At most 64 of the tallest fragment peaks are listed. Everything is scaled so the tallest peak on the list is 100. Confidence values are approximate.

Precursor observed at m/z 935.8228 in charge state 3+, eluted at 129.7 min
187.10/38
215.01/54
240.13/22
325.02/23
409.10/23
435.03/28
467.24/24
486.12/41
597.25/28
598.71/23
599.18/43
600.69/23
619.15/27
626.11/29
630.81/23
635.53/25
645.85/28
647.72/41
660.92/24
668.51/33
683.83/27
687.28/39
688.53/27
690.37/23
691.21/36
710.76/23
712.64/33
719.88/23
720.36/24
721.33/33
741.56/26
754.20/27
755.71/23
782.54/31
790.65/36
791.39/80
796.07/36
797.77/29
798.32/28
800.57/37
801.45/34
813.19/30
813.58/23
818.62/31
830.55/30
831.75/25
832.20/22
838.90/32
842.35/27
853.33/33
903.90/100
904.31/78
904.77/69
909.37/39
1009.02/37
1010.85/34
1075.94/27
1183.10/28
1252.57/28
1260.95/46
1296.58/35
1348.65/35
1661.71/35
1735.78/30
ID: TLAEELENVPDTPRADQDVILPIEK
Reliability: 0.90
Other possibilities: none
Calculated mass: 2804.4444 Da; Error: +0.8 ppm; Bond coverage: 9 of 24; Source protein: Dihydroxy-acid dehydratase (ilvD, Q0K7F8); Location: 348-372; Species: Cupriavidus necator; Stretches of unproven order: T1-L2, E4-E7, N8-V9, P10-D11, T12-A15, D16-V19, P22-K25
Peak annotations: 486.12 y4; 599.18 y5; 712.64 y6; 798.32 y14^2+; 903.90 y16^2+; 1010.85 y18^2+; 1260.95 y22^2+; 1296.58 y23^2+; 215.01 b2; 818.62 b15^2+; 647.72 b12-18^2+; 187.10 a2; 690.37 y12-17^2+ or y12-18^2+

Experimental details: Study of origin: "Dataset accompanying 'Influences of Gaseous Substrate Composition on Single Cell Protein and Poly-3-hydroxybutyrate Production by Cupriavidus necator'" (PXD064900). The sample originates from Cupriavidus necator H16. Cell lysis and trypsin digestion by pressure cycling; nanoLC 240 min on Ultimate 3000 with Orbitrap Fusion Lumos, data-dependent OT-IT acquisition; label-free quantification in Proteome Discoverer. Experimental condition: strain: H16 (ATCC 17699); material: cell pellet; medium: defined minimal medium DSM 55 modified. Cleavage enzyme: trypsin. The instrument in this experiment was Orbitrap Fusion Lumos. Fragment tolerance: 0.5 m/z.